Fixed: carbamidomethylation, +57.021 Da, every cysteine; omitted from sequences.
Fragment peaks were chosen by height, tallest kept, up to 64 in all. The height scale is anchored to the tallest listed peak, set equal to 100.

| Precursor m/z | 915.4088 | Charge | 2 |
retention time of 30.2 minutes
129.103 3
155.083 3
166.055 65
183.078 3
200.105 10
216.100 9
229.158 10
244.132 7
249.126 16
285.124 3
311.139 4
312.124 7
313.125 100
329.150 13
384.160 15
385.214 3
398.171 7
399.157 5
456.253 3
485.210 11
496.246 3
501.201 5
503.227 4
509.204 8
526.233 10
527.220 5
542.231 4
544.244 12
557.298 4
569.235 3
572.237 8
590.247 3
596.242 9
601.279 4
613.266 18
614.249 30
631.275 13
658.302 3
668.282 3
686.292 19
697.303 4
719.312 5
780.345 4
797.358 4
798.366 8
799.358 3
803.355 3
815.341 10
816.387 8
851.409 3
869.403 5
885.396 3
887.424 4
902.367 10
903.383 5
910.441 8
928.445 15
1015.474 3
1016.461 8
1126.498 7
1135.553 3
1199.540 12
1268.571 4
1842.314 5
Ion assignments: 166.055 y_1 +M(+15.99), 313.125 y_2 +F, 384.160 y_3 +A, 485.210 y_4 +T, 542.231 y_5 +G, 686.292 y_7 +GS, 815.341 y_8 +E, 902.367 y_9 +S, 1199.540 y_12 +PSL, 200.105 b_2 +QA, 329.150 b_3 +E, 544.244 b_5 +SQ, 631.275 b_6 +S, 928.445 b_9 +PSL, 1015.474 b_10 +S, 249.126 y_2-CH4SO, 668.282 y_7-H2O, 1268.571 y_13-H2O, 183.078 b_2-NH3, 311.139 b_3-H2O, 312.124 b_3-NH3, 398.171 b_4-H2O, 399.157 b_4-NH3, 526.233 b_5-H2O, 527.220 b_5-NH3, 613.266 b_6-H2O, 614.249 b_6-NH3, 797.358 b_8-H2O, 910.441 b_9-H2O, 1126.498 b_11-H2O, 216.100 int SQ, 385.214 int SPSL
Sequence: QAESQSPSLSEGSGTAFM(+15.99) [secure]
Formula: C74H116N20O32S
Calculated monoisotopic mass: 1828.7785 Da
Mass error: +13.4 ppm
Bonds covered: 12 of 17
Measured neutral mass: 1828.803 Da
Order not fixed by the main ion series: Q1-A2, S4-Q5, P7-L9, G12-S13

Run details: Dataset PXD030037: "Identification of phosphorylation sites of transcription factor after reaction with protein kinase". The material is from Malus domestica. Recorded for this sample: extract: in-gel chymotrypsin digest. For digestion, chymotrypsin was used. Run on Q Exactive.